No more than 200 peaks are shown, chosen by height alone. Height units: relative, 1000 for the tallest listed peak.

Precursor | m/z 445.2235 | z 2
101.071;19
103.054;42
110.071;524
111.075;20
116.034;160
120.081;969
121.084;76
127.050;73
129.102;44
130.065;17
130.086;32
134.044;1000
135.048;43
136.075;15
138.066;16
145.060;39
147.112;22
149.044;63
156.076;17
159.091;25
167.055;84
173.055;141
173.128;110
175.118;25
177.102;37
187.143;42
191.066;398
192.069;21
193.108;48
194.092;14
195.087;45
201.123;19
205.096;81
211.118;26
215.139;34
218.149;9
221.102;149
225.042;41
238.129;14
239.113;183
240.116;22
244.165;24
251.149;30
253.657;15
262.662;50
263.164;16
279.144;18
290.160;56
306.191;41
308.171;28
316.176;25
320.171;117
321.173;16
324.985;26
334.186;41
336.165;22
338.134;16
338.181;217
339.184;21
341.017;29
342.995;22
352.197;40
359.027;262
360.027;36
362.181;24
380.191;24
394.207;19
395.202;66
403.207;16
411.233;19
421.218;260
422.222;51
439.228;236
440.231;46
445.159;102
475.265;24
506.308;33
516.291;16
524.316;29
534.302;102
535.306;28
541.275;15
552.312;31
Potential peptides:
#1 SIHTLFGD, 50%
#2 SLHTLFGD, 50%
I/L variants: identical fragment masses.
Labelled peaks (best match): {"134.044": "y1", "191.066": "y2", "338.134": "y3", "201.123": "b2", "338.181": "b3", "439.228": "b4", "552.312": "b5", "116.034": "y1-H2O", "173.055": "y2-H2O", "320.171": "b3-H2O", "421.218": "b4-H2O", "534.302": "b5-H2O", "173.128": "a2", "411.233": "a4", "524.316": "a5", "177.102": "FG-CO internal", "187.143": "TL-CO internal", "205.096": "FG internal", "211.118": "HT-CO internal", "215.139": "TL internal", "221.102": "HT-H2O internal", "239.113": "HT internal", "251.149": "IH internal", "334.186": "IHT-H2O internal", "352.197": "IHT internal", "110.071": "Imm-H", "120.081": "Imm-F", "111.075": "Imm-H isotope", "121.084": "Imm-F isotope", "135.048": "y1 isotope", "192.069": "y2 isotope", "240.116": "HT internal isotope", "321.173": "b3-H2O isotope", "339.184": "b3 isotope", "422.222": "b4-H2O isotope", "440.231": "b4 isotope", "535.306": "b5-H2O isotope"}

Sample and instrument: Biological source: Rattus norvegicus. The digesting enzyme was trypsin.